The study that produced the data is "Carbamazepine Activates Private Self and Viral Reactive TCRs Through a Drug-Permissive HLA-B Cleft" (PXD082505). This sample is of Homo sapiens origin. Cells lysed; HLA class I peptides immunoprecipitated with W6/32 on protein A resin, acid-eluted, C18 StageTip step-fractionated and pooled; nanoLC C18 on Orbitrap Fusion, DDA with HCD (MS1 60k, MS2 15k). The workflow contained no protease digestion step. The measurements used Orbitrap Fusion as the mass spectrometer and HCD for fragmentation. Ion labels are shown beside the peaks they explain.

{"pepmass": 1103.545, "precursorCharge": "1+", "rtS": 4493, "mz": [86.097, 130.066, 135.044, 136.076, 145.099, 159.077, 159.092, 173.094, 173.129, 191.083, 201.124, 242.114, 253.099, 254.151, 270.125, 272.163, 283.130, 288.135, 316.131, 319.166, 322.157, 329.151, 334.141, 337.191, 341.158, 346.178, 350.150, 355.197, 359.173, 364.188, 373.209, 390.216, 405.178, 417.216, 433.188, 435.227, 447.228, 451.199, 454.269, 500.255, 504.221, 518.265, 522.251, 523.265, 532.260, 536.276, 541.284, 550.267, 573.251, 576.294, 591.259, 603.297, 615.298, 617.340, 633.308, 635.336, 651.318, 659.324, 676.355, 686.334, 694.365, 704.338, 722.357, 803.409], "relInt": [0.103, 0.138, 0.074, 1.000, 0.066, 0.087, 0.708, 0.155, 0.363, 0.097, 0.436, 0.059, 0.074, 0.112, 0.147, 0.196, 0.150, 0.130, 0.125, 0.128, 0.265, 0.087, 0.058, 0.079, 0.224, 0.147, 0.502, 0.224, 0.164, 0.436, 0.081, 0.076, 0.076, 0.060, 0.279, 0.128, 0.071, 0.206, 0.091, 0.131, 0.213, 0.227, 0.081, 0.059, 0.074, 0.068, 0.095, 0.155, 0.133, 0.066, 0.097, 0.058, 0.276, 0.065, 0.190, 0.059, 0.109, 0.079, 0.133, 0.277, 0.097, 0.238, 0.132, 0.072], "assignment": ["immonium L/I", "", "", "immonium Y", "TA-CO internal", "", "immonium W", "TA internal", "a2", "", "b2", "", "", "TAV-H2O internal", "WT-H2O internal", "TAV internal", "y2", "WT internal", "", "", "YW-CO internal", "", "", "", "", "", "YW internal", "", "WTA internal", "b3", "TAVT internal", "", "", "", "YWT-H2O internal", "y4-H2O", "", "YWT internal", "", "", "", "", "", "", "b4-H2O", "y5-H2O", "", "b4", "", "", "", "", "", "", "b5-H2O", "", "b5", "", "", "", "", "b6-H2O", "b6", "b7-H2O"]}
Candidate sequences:
- SIYWTAVTY	99%
Modifications: none | Molecular formula: C54H74N10O15 | Bond coverage: 6 of 8 | From protein: E3 ubiquitin-protein ligase MARCHF5 (MARCHF5, Q9NX47) | Residues: 108-116 | Organism: Homo sapiens | Order taken from the database: S1-I2, T8-Y9